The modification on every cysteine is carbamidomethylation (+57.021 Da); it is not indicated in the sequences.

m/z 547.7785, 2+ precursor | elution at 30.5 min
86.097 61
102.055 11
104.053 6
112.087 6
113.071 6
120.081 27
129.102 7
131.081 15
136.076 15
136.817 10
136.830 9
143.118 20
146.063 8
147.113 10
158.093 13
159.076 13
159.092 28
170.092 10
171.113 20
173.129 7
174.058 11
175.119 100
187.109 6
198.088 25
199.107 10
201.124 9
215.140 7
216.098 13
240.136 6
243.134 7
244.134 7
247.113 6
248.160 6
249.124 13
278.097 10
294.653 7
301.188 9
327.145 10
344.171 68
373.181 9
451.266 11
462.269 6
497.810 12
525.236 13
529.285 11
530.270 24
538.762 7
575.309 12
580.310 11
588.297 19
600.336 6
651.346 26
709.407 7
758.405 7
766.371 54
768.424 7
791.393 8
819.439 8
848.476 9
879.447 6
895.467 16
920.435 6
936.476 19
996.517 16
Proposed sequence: ASGLDAELYR
Assignment confidence: near certain, 99%
Modifications: none; Formula: C47H75N13O17; Calculated monoisotopic mass: 1093.5404 Da; Mass error: +1.9 ppm; Bonds covered: 7 of 9; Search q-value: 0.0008; Protein match: Myosin motor domain-containing protein (PSYICH_LOCUS1747, A0A9P0CIC5); Protein positions: 746-755; Organism: Psylliodes chrysocephalus; Cleavage: one end was not made by the enzyme
Assigned peaks:
| m/z | ion |
|---|---|
| 175.119 | y1 |
| 86.097 | L/I immonium |
| 766.371 | y6 |
| 651.346 | y5 |
| 198.088 | b3-H2O |
| 143.118 | int GL-CO |
| 171.113 | int GL |
| 936.476 | y8 |
| 136.076 | Y immonium |
| 131.081 | a2 |
| 158.093 | y1-NH3 |
| 159.076 | b2 |
| 216.098 | b3 |
| 102.055 | E immonium |
| 580.310 | y4 |
| 451.266 | y3 |
| 243.134 | int EL |
| 215.140 | int EL-CO |
| 920.435 | b9 |
| 879.447 | y7 |
| 112.087 | R-NH3 immonium |

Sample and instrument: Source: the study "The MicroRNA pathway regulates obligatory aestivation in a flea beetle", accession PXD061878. Species of origin: Psylliodes chrysocephalus. Experimental condition: material: whole body, adult females (pool of 4). Cleaved with trypsin. Fragment spectra were generated by HCD and measured on Q Exactive.